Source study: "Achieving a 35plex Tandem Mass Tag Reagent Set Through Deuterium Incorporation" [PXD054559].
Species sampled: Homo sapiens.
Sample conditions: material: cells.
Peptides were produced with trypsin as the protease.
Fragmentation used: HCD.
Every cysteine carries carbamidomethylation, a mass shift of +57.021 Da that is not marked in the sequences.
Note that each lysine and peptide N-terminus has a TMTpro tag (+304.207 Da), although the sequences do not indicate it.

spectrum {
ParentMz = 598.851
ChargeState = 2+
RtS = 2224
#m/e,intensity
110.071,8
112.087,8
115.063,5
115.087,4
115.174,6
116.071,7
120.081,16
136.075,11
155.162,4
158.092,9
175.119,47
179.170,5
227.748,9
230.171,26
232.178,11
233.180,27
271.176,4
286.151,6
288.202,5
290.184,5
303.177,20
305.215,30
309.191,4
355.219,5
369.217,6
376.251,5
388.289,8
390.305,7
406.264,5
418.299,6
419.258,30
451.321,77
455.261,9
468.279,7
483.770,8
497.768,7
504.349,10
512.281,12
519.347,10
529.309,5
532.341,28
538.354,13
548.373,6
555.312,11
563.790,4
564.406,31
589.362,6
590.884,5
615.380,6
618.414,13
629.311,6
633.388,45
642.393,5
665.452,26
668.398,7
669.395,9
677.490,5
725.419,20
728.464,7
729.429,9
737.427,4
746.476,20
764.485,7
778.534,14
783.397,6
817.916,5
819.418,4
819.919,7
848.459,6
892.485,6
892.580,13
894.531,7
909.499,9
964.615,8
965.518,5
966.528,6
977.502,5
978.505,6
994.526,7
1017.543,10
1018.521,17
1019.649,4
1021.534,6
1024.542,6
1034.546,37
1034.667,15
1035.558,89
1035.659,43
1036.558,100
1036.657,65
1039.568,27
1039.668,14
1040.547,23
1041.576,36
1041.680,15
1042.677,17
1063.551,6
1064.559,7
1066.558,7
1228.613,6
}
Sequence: YSLGPSLR
Confidence: fairly confident, 90%
Mods: only the fixed ones | Formula: C48[13C]7H90N12[15N]2O15 | Theoretical neutral mass: 1195.6886 Da | Share of listed intensity explained: 14% | Bonds covered: 6 of 7 | Neutral mass: 1195.687 Da
Peaks accounted for: {"112.087": "Imm-R-NH3", "136.075": "Imm-Y", "158.092": "y1-NH3", "175.119": "y1", "271.176": "y2-NH3", "288.202": "y2", "305.215": "tag ion", "455.261": "y4-NH3", "468.279": "b1", "512.281": "y5-NH3", "529.309": "y5", "555.312": "b2", "642.393": "y6", "668.398": "b3", "725.419": "b4", "729.429": "y7", "909.499": "b6"}